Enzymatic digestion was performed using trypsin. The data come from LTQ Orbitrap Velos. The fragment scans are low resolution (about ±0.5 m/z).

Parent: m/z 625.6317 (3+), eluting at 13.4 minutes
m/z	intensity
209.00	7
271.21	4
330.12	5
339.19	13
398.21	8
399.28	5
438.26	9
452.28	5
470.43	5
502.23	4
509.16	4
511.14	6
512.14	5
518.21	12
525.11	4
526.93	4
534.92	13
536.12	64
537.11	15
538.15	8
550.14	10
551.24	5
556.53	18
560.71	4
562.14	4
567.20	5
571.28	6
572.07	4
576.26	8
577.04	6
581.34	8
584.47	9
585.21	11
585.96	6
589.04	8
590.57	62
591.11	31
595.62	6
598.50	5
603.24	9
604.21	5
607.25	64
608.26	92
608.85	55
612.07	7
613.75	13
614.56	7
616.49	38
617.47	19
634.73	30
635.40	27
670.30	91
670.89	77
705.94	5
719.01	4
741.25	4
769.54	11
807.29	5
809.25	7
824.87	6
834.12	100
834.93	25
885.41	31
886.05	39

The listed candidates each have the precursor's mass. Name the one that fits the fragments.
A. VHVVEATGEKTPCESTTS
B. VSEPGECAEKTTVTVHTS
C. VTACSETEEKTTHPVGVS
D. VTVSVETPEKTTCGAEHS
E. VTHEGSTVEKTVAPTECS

E, VTHEGSTVEKTVAPTECS.

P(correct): 0.99
Assigned peaks: 209.00: y2 +CS; 536.12: y5 +PTE; 607.25: y6 +A; 807.29: y8 +TV; 534.92: b10^2; 585.21: b11^2 +T; 634.73: b12^2 +V; 670.30: b13^2 +A; 719.01: b14^2 +P; 834.12: b16^2 +TE; 556.53: b16^3; 885.41: b17^2 +C; 590.57: b17^3; 518.21: y5-18; 769.54: y15^2 or b15^2; 537.11: y5 M+1